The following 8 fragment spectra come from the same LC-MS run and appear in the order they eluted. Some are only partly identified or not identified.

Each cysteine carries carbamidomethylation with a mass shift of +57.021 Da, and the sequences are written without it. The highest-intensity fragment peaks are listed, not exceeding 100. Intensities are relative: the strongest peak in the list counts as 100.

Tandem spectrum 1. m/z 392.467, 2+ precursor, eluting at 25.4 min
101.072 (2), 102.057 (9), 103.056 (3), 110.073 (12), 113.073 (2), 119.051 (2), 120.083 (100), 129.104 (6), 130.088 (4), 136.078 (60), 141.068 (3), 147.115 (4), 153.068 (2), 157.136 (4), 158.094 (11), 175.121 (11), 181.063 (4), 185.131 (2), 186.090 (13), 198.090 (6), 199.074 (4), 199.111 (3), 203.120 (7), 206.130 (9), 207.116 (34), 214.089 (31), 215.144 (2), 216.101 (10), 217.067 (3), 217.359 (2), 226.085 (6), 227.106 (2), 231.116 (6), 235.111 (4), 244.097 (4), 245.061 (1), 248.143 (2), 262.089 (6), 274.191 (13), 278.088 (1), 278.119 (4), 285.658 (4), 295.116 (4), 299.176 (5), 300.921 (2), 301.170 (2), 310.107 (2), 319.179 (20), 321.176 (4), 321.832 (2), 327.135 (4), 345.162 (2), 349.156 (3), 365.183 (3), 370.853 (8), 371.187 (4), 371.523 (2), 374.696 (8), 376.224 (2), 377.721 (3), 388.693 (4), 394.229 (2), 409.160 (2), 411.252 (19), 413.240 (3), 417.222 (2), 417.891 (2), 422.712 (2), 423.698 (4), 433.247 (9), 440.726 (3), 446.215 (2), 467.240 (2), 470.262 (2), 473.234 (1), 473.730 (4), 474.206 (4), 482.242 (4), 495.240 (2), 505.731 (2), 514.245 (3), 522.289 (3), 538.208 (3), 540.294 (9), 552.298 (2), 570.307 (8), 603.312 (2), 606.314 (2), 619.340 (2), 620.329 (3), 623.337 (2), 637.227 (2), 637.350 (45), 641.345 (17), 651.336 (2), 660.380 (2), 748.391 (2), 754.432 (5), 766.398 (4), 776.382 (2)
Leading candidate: no peptide assigned

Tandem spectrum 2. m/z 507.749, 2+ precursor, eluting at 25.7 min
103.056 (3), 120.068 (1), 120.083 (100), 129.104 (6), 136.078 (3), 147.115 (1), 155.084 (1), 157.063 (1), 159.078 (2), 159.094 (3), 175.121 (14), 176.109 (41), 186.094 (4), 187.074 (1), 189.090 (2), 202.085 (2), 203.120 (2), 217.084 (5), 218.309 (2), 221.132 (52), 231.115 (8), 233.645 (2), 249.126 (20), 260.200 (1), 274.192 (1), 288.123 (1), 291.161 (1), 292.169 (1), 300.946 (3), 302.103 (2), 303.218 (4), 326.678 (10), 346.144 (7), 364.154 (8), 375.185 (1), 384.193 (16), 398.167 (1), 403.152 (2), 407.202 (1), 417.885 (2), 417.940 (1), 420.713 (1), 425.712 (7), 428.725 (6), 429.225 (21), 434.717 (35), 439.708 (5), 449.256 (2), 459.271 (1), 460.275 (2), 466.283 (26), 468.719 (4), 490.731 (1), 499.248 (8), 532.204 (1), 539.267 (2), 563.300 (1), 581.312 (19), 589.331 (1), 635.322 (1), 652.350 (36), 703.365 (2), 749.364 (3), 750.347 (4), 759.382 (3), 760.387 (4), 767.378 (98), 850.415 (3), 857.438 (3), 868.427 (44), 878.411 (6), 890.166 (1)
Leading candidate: unknown

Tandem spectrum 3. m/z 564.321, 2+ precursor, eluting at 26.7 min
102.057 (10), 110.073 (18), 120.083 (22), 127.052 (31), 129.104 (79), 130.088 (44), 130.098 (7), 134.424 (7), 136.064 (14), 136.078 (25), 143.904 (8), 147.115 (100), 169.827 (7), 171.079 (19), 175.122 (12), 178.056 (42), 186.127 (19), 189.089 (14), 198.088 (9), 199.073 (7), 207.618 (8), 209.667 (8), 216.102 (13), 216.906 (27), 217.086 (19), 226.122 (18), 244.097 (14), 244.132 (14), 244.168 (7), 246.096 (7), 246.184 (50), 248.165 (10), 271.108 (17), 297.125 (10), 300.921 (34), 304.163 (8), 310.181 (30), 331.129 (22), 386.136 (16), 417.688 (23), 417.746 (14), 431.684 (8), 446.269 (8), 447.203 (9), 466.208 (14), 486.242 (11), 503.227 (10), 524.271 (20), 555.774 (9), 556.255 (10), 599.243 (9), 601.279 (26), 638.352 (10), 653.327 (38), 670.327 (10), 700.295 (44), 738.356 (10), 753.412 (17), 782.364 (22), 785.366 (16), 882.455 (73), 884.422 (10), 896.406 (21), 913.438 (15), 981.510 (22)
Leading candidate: NTRNPVAEVK
ID confidence: 90%
Peak assignments: 147.115 is y1; 246.184 is y2; 446.269 is y4; 216.102 is b2; 486.242 is b4; 753.412 is b7; 882.455 is b8; 981.510 is b9; 129.104 is y1-H2O; 130.088 is y1-NH3; 198.088 is b2-H2O; 199.073 is b2-NH3; 102.057 is immonium E

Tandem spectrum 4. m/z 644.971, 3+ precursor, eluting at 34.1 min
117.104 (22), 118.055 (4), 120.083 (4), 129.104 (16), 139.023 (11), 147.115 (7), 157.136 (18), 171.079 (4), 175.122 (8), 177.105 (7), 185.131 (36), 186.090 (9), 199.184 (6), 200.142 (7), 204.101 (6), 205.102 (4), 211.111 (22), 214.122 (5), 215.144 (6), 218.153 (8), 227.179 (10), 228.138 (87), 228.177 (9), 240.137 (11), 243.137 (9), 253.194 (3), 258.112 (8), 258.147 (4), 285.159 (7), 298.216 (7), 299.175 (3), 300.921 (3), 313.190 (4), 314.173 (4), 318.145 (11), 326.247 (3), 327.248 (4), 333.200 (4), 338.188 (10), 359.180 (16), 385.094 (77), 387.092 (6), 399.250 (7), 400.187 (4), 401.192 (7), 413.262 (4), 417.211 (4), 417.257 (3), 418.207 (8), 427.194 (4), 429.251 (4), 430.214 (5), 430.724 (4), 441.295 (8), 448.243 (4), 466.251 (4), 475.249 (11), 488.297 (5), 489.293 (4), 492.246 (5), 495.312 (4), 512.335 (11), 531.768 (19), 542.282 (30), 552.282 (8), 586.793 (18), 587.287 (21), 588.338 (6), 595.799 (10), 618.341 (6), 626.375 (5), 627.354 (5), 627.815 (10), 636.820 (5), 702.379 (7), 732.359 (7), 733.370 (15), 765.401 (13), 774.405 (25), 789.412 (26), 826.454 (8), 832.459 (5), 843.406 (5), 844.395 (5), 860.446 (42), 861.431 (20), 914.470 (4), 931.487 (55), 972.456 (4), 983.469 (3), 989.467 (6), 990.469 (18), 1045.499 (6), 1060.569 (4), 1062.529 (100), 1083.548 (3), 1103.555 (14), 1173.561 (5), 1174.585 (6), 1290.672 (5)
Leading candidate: unassigned

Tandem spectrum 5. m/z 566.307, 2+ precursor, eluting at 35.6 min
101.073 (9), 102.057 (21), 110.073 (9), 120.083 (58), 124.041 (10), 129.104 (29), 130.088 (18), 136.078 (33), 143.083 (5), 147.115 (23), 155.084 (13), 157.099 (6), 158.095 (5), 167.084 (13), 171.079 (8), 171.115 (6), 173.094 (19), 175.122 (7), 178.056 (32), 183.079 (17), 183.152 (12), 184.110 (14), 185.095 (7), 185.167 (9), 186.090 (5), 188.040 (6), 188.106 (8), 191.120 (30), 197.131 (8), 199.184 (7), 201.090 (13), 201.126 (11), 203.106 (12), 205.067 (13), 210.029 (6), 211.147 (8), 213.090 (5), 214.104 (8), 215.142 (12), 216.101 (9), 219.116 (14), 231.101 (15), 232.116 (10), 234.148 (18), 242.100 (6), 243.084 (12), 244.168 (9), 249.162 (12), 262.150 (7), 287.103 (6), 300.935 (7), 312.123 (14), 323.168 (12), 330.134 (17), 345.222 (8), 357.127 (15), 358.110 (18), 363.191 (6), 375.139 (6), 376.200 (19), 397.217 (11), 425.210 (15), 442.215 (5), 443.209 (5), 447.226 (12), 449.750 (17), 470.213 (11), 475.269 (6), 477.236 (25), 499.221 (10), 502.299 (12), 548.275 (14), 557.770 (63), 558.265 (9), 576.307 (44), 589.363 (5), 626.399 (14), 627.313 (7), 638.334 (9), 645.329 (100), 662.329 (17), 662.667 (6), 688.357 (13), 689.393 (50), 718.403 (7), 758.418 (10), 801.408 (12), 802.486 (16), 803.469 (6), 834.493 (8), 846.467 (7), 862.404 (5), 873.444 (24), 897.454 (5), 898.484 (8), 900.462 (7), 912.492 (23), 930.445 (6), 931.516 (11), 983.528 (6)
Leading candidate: TEVFAHRGSK
ID confidence: 50%
Alternative assignments: something unlisted, probability 50%
Peak assignments: 147.115 is y1; 234.148 is y2; 231.101 is b2; 477.236 is b4; 548.275 is b5; 129.104 is y1-H2O; 130.088 is y1-NH3; 213.090 is b2-H2O; 203.106 is a2; 102.057 is immonium E; 110.073 is immonium H; 120.083 is immonium F
Probable co-eluting peptide: QMDLPTGQDK, 2+, precursor 566.78. Ions: 375.139 is b3; 447.226 is y4; 645.329 is y6; 758.418 is y7; 873.444 is y8

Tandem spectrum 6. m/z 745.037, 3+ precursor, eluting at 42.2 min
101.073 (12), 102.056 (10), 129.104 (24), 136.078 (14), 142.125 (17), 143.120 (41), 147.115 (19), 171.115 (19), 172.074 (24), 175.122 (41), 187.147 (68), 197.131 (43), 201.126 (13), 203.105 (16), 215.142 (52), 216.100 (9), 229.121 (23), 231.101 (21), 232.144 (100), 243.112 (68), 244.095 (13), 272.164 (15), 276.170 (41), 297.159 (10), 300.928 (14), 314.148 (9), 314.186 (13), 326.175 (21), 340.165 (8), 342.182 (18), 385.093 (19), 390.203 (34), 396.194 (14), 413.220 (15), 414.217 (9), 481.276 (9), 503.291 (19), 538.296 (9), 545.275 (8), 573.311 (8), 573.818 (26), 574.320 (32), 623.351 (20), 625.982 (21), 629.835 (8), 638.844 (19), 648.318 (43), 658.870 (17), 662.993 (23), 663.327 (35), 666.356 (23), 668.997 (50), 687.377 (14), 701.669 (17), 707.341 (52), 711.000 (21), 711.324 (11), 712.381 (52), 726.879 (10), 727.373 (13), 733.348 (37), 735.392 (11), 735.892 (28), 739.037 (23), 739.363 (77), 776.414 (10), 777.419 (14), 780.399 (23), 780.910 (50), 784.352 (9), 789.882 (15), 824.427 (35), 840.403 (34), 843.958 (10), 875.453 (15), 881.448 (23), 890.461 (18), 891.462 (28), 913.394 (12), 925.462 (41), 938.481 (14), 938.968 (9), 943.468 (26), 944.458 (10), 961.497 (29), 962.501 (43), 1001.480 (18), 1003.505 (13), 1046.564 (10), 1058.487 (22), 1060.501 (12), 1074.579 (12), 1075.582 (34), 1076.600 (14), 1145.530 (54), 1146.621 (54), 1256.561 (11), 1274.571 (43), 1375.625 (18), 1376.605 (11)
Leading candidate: unassigned

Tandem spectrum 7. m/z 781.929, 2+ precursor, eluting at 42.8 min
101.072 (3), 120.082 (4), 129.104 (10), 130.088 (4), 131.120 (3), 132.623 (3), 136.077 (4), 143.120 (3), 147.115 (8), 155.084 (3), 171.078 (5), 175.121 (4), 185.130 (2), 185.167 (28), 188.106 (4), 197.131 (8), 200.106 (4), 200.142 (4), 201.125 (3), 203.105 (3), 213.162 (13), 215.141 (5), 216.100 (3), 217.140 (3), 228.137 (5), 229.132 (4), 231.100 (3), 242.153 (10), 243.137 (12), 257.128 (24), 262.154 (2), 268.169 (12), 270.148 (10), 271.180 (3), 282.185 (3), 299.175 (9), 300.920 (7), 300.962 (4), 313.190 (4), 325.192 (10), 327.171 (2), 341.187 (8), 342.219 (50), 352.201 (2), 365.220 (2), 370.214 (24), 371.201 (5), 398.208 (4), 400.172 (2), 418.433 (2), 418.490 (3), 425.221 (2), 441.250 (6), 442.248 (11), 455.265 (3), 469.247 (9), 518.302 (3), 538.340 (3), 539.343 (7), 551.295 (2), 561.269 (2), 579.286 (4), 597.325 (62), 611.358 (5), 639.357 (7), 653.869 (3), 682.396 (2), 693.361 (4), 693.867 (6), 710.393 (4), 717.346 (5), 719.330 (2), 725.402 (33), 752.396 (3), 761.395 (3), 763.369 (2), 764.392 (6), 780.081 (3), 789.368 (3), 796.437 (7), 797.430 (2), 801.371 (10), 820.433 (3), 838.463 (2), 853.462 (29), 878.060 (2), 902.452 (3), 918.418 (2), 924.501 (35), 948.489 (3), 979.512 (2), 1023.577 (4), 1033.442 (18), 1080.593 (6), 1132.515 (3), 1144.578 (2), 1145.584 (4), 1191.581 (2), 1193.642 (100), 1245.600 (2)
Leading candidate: unidentified

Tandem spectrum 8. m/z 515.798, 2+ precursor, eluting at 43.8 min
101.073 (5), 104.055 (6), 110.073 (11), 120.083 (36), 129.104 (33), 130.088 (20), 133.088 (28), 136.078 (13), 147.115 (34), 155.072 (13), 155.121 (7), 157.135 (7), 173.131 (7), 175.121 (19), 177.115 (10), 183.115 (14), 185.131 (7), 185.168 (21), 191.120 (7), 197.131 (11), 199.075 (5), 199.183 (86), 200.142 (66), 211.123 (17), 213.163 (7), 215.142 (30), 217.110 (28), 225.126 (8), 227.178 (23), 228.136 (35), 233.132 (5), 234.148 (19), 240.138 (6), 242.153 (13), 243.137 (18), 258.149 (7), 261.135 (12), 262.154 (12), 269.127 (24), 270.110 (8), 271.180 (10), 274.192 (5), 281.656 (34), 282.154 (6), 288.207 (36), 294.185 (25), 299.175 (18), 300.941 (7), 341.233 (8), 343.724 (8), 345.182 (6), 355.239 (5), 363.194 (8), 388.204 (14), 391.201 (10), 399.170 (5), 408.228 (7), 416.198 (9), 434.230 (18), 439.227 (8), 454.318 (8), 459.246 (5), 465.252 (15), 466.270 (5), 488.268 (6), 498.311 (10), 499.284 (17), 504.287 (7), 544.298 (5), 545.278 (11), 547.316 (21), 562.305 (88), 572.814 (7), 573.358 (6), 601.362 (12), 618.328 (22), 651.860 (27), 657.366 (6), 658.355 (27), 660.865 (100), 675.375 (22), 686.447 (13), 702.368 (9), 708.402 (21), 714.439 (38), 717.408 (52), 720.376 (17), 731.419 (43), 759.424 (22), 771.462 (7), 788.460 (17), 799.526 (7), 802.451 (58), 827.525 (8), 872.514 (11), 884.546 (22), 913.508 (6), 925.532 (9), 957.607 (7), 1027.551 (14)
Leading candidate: ELIQLAESK
ID confidence: 90%
Peak assignments: 147.115 is y1; 234.148 is y2; 363.194 is y3; 434.230 is y4; 547.316 is y5; 675.375 is y6; 788.460 is y7; 243.137 is b2; 129.104 is y1-H2O; 130.088 is y1-NH3; 345.182 is y3-H2O; 657.366 is y6-H2O; 658.355 is y6-NH3; 225.126 is b2-H2O; 466.270 is b4-H2O; 215.142 is a2; 101.073 is immonium Q

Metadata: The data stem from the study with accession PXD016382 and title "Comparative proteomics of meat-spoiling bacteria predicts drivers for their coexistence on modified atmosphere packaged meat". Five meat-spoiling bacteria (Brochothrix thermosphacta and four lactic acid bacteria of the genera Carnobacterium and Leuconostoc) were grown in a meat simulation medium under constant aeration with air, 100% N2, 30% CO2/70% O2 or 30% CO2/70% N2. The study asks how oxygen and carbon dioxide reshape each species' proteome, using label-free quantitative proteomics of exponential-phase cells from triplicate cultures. The sample: material: bacterial cells; medium: meat simulation medium; time: exponential growth phase. The proteins underwent trypsin digestion. Acquisition: HCD on Q Exactive HF-X.